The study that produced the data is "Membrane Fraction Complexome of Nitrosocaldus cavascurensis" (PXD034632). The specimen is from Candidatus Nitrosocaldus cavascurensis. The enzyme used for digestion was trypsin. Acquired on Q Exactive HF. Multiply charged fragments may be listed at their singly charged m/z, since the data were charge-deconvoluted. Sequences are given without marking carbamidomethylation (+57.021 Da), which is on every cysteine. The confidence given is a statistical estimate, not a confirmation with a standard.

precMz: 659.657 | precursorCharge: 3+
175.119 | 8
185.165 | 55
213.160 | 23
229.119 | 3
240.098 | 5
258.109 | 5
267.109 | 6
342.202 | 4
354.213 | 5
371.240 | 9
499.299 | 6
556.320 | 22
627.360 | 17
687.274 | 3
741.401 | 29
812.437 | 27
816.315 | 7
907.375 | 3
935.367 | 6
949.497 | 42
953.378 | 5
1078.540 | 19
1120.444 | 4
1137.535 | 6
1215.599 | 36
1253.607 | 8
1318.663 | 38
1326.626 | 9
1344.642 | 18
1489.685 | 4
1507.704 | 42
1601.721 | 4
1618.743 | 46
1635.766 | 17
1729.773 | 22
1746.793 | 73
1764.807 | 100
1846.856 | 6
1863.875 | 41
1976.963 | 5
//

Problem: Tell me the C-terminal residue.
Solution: Arginine (R)

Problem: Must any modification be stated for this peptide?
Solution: No modification to report.

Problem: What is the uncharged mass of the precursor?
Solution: Neutral mass: 1975.949 Da; formula: (m/z − 1.00728) × 3.

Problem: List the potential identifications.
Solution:
  IVEQYEHEHANAGGAPVR: very high

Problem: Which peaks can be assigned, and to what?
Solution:
- 175.119: y1+
- 371.240: y3+
- 499.299: y5+
- 556.320: y6+
- 627.360: y7+
- 741.401: y8+
- 812.437: y9+
- 949.497: y10+
- 1078.540: y11+
- 1215.599: y12+
- 1344.642: y13+
- 1507.704: y14+
- 1635.766: y15+
- 1764.807: y16+
- 1863.875: y17+
- 213.160: b2+
- 342.202: b3+
- 354.213: y3-NH3+
- 1326.626: y13-H2O+
- 1489.685: y14-H2O+
- 1618.743: y15-NH3+
- 1746.793: y16-H2O+
- 1846.856: y17-NH3+
- 185.165: a2+
- 1976.963: parent+
- 229.119: internal VE
- 240.098: internal EQ-H2O
- 258.109: internal EQ
- 267.109: internal EH

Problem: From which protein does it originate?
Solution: Proton-translocating NADH-quinone oxidoreductase, chain M (NCAV_0273, A0A2K5APB4), residues 100 to 117.